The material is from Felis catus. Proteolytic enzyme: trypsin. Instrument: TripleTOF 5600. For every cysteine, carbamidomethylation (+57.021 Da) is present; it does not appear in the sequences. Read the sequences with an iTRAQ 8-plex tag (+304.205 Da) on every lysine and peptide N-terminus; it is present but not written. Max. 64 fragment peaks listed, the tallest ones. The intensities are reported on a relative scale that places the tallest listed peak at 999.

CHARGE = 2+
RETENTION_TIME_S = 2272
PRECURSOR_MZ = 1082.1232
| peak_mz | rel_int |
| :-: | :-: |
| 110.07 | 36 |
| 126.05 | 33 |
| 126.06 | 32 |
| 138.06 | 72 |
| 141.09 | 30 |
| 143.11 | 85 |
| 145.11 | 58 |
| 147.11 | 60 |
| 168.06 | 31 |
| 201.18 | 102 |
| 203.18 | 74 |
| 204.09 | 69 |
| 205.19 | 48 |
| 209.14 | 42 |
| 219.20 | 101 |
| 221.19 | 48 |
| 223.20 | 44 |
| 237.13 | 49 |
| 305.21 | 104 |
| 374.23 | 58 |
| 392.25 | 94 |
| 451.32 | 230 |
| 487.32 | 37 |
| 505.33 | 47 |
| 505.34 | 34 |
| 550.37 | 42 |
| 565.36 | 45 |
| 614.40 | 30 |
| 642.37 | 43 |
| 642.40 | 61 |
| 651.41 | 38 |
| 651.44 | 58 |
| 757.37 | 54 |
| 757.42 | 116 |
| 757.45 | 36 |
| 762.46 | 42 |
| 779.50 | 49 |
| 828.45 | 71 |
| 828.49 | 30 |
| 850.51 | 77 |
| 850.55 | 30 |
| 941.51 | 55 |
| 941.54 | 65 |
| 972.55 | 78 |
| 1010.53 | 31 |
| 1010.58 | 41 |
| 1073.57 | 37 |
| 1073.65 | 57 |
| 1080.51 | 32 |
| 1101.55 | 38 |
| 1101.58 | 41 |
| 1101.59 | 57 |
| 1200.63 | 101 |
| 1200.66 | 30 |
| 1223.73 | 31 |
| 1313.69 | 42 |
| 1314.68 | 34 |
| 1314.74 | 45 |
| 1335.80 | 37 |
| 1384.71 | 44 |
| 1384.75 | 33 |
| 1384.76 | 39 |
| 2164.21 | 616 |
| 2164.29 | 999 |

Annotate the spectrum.
451.32 y1 +K, 651.44 y3 +TV, 779.50 y4 +Q, 1335.80 y9, 392.25 b1 +S, 505.33 b2 +L, 757.42 b4 +HD, 828.45 b5 +A, 941.54 b6 +L, 1101.55 b7 +C, 1200.63 b8 +V, 1384.76 b10 +LA, 762.46 y4-NH3, 487.32 b2-H2O, 614.40 a3, 1073.57 a7, 110.07 Imm-H, 305.21 whole tag

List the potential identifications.
SLHDALCVLAQTVK
Assignment confidence: very high
Other candidates: n/a

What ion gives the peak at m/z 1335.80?
Assignment for m/z 1335.80: y9, i.e. the last 9 residues (LCVLAQTVK), charge 1+.